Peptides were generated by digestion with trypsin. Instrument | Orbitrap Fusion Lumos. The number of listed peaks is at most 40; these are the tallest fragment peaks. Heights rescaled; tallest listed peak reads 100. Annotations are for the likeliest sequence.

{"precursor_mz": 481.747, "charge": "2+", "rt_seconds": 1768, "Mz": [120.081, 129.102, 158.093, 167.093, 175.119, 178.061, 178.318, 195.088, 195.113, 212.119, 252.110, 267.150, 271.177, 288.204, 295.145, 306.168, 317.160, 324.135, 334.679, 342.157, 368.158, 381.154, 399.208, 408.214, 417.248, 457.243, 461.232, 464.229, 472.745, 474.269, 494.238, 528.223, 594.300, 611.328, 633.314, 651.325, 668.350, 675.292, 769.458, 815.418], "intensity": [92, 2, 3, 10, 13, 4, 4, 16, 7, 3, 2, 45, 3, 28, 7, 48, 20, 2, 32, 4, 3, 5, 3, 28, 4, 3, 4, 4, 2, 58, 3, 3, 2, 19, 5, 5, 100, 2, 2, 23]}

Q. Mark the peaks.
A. F immonium at 120.081, y1-NH3 at 158.093, int. GH-CO at 167.093, y1 at 175.119, int. GH at 195.088, int. GHG at 252.110, a2 at 267.150, y2-NH3 at 271.177, y2 at 288.204, b2 at 295.145, y5++ at 306.168, y6++ at 334.679, int. FGH at 342.157, int. GHGE at 381.154, y7-H2O++ at 399.208, y7++ at 408.214, y3 at 417.248, y4-NH3 at 457.243, prec-H2O++ at 472.745, y4 at 474.269, y5-NH3 at 594.300, y5 at 611.328, y6-NH3 at 651.325, y6 at 668.350, b6 at 675.292, y7 at 815.418

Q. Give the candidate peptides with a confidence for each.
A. FFGHGELR, 0.99

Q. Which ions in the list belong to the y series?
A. y1, y2, y3, y4, y5, y6 and y7.